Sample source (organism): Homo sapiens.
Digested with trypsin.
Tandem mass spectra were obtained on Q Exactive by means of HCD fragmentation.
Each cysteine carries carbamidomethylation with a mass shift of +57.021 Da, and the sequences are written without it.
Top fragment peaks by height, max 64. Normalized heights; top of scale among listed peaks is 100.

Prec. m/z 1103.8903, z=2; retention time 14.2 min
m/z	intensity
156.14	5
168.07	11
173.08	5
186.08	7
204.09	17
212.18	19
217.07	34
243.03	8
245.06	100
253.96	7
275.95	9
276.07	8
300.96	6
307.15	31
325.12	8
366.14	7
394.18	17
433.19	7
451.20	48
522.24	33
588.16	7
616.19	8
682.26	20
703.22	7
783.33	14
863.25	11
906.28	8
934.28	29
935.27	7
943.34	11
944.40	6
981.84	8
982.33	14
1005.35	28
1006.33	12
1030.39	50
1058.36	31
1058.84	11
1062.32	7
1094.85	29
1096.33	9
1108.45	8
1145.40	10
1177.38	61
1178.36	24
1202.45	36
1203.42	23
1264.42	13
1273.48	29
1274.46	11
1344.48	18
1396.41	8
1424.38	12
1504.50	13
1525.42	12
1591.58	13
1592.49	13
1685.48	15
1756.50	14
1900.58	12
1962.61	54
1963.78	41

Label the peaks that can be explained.
y2 at 307.15, y3 at 394.18, y4 at 451.20, y5 at 522.24, y6 at 682.26, y7 at 783.33, y8 at 943.34, y9 at 1030.39, y10 at 1145.40, y11 at 1202.45, y12 at 1273.48, y13 at 1344.48, y14 at 1504.50, y15 at 1591.58, y18^2+ at 981.84, b2 at 245.06, b5 at 616.19, b6 at 703.22, b7 at 863.25, b8 at 934.28, b9 at 1005.35, b11 at 1177.38, b12 at 1264.42, b18 at 1900.58, y4-H2O at 433.19, a2 at 217.07, precursor-H2O^2+ at 1094.85, y18^2+ isotope at 982.33

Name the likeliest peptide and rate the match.
M[+15.9949]D[-18.0106]PNCSCAAGDSCTCAGSCK
Probability: 0.90
Alternatives: none close

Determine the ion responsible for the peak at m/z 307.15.
m/z 307.15 is labelled y2, which refers to the last 2 residues (CK), charge 1+.

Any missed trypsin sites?
None present.

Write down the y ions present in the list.
y2, y3, y4, y5, y6, y7, y8, y9, y10, y11, y12, y13, y14, y15 and y18.

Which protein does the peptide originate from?
Metallothionein-2 (MT2A, P02795), residues 1 to 20.